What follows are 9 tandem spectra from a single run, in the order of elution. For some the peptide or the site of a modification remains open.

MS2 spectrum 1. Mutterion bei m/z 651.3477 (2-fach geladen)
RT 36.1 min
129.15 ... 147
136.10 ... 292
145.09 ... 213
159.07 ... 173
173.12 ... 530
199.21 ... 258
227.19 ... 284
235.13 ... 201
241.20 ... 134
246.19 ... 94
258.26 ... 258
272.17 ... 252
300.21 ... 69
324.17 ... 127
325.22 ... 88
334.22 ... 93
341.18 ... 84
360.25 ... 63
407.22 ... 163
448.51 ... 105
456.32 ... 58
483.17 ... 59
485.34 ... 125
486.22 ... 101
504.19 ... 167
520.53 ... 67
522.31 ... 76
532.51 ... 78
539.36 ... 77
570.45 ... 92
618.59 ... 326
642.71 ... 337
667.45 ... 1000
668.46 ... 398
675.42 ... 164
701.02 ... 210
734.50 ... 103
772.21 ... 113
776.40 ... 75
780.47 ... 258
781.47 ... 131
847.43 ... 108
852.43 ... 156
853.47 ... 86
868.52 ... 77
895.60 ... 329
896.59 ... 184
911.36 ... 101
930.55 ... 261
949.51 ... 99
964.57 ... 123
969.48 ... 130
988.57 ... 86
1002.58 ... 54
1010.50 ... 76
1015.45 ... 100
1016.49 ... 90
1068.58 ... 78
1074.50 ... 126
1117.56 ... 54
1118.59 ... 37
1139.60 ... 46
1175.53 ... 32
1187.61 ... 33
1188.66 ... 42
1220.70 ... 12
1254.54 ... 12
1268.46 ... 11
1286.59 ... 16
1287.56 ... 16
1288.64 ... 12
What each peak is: nothing assigned
Sequence: unassigned

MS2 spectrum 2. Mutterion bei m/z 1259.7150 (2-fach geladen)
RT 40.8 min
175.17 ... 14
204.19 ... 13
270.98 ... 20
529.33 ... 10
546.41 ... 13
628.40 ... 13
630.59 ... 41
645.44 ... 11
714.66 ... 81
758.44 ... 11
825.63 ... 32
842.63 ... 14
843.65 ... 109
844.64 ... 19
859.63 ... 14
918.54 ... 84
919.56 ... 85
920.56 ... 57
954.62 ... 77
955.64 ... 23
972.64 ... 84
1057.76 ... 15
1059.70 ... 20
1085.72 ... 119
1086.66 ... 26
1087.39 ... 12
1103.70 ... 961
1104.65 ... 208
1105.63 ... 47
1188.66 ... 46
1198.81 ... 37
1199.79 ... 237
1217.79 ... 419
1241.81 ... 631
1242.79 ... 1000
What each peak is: nothing assigned
Sequence: unassigned

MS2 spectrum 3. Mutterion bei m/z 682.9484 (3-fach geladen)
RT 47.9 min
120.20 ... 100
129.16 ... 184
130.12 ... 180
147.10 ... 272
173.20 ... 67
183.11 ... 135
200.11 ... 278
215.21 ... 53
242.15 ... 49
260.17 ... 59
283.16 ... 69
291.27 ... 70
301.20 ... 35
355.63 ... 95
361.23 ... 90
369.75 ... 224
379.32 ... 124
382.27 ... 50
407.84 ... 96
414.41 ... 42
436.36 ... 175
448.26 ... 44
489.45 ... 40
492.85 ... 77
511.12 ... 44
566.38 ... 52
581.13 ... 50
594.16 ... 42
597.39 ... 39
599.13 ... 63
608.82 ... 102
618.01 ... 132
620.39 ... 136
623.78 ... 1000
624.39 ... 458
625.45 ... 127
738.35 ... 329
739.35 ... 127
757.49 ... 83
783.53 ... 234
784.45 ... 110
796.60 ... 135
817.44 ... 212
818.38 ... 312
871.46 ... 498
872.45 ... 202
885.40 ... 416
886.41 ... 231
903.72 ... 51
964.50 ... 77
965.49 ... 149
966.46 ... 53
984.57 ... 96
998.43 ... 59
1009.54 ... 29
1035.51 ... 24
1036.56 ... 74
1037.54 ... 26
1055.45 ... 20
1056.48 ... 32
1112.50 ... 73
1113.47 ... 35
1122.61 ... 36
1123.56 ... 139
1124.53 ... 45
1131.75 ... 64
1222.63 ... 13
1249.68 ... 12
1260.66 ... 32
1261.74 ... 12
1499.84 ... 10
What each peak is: nothing assigned
Sequence: no peptide assigned

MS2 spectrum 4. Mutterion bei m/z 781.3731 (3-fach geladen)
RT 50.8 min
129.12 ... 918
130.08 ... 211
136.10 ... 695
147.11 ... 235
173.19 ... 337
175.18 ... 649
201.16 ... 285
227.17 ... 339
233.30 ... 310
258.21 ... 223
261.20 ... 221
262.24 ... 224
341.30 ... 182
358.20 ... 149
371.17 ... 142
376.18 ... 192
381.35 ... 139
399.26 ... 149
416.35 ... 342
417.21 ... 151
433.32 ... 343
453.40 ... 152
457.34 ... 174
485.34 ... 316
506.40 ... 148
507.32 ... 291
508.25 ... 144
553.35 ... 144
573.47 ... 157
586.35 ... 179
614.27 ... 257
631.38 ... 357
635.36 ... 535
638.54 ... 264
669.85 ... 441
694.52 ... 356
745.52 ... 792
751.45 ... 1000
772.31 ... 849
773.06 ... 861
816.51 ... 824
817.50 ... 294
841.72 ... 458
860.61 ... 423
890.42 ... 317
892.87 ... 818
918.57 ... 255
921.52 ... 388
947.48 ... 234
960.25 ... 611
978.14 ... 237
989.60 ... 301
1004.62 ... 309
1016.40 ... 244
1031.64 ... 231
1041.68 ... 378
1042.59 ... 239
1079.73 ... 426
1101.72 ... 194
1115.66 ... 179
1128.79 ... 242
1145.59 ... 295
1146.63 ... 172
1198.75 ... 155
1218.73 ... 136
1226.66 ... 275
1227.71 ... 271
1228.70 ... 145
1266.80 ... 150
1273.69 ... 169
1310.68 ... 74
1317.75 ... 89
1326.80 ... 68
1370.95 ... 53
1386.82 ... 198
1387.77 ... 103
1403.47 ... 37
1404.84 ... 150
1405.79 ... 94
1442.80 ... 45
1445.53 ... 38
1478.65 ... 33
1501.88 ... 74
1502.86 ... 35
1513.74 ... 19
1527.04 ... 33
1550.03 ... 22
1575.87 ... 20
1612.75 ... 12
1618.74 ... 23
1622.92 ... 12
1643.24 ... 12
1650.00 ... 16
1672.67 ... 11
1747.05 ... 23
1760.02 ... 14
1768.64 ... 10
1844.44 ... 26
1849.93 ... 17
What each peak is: nothing assigned
Sequence: no peptide assigned

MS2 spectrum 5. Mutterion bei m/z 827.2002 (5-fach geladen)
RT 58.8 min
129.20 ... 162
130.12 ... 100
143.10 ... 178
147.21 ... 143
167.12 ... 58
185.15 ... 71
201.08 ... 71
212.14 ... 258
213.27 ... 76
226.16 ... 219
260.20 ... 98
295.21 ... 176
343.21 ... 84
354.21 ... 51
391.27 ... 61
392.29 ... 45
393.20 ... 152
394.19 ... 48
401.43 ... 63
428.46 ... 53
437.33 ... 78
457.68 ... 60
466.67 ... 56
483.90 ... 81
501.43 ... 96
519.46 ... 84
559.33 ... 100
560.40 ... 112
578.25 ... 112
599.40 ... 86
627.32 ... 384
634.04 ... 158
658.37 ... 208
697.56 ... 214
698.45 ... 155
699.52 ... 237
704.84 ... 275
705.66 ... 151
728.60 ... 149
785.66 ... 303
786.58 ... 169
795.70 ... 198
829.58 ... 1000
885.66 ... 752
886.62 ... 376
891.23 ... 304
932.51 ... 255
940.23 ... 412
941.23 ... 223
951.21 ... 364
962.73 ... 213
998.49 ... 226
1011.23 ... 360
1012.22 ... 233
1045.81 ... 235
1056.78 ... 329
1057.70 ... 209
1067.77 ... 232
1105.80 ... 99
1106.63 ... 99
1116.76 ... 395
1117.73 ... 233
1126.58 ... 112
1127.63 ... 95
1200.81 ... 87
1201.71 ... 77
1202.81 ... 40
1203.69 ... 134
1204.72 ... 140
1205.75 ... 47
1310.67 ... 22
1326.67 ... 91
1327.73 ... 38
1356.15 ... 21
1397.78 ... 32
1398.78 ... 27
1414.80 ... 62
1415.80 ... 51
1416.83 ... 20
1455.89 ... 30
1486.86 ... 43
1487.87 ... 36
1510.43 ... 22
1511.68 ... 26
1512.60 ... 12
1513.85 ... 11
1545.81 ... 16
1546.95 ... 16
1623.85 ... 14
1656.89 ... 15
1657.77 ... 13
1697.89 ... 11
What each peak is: nothing assigned
Sequence: no peptide assigned

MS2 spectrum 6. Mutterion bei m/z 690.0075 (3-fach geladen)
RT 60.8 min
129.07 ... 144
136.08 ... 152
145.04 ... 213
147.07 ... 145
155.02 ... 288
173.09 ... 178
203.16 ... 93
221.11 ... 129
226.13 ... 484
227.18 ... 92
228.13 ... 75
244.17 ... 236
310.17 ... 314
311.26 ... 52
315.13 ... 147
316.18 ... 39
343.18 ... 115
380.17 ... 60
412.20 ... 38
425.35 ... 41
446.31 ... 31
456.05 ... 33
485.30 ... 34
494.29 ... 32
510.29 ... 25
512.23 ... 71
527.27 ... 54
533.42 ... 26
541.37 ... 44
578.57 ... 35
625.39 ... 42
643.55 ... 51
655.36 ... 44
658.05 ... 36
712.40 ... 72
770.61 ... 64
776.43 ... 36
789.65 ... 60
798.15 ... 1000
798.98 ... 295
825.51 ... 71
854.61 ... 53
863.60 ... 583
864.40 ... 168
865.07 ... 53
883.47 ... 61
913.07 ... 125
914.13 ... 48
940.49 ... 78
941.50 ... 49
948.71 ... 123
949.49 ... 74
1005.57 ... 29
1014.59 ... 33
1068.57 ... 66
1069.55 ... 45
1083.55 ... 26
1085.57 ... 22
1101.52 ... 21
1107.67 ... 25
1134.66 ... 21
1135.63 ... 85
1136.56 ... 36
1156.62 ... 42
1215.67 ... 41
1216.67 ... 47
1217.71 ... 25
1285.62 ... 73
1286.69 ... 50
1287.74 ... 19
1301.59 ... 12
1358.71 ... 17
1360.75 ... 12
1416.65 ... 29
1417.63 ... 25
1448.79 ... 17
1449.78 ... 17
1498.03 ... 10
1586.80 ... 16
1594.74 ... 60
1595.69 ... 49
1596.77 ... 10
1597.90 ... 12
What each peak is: nothing assigned
Sequence: unidentified

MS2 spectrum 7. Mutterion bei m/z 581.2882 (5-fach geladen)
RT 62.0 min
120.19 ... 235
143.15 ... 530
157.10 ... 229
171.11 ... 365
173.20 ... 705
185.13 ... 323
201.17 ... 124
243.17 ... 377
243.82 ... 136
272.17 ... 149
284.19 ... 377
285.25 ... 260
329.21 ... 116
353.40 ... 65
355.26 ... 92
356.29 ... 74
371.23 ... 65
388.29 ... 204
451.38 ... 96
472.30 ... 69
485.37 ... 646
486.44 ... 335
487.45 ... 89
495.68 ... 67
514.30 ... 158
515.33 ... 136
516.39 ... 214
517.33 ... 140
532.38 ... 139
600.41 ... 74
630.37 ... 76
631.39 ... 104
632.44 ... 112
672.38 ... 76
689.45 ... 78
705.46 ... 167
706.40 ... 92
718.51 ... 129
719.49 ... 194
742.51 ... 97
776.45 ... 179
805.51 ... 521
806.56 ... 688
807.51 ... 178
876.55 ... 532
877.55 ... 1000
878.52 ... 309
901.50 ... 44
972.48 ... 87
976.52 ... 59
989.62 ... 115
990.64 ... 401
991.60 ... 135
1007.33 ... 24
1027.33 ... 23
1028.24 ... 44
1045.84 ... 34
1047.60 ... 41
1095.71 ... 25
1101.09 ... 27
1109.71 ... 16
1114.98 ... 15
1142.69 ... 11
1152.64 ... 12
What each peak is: nothing assigned
Sequence: unidentified

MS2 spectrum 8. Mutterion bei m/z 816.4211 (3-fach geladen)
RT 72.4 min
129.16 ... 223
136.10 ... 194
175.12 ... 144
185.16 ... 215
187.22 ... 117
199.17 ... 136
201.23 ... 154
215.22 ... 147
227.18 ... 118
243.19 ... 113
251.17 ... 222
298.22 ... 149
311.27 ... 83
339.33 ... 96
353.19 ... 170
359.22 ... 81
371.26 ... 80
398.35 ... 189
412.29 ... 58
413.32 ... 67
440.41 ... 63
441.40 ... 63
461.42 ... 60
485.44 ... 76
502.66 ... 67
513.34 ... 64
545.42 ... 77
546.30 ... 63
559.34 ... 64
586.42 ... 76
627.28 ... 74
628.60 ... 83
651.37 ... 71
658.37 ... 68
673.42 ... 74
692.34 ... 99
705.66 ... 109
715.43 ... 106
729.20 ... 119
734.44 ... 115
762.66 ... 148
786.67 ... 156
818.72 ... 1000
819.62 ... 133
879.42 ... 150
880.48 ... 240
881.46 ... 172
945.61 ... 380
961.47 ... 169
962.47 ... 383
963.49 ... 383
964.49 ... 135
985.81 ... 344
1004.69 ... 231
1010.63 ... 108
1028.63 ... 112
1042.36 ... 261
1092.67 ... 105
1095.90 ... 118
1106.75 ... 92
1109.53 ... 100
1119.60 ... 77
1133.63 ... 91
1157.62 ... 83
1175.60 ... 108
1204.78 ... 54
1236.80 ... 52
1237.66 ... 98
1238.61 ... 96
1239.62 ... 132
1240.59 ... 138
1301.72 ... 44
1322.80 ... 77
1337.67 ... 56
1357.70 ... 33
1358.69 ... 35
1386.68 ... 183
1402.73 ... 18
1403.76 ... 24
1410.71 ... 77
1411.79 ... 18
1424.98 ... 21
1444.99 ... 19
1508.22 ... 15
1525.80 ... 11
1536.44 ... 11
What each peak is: nothing assigned
Sequence: unknown

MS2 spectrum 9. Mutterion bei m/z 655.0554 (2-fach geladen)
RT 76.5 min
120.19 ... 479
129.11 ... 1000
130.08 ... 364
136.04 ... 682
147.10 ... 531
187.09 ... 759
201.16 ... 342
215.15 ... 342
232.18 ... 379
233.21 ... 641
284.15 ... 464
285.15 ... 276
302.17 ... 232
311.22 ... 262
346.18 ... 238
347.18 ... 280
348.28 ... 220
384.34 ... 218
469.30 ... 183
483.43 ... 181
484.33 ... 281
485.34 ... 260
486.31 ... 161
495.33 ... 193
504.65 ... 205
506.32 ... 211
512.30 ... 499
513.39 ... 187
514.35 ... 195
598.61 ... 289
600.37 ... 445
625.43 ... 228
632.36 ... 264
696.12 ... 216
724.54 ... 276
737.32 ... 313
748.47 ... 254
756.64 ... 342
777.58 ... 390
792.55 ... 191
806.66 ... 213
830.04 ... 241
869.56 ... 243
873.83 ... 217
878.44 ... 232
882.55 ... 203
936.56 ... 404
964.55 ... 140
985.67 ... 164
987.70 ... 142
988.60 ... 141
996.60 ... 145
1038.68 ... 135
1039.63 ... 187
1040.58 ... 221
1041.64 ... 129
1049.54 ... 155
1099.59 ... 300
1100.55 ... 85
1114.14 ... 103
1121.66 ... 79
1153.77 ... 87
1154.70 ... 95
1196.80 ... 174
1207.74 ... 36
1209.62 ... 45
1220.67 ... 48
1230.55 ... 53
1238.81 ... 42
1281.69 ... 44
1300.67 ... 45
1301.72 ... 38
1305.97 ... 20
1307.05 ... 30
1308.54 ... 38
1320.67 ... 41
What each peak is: nothing assigned
Sequence: none found

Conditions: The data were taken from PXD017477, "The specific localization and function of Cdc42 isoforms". The sample material stems from Homo sapiens. Conditions of this sample: strain: HEK; material: cell lysate; extract: GFP-Trap immunoprecipitation, on-bead trypsin/LysC digest; time: 2 days after transfection. The protease used was trypsin. Measured on Orbitrap Fusion (HCD). Fragment tolerance: 0.5 m/z.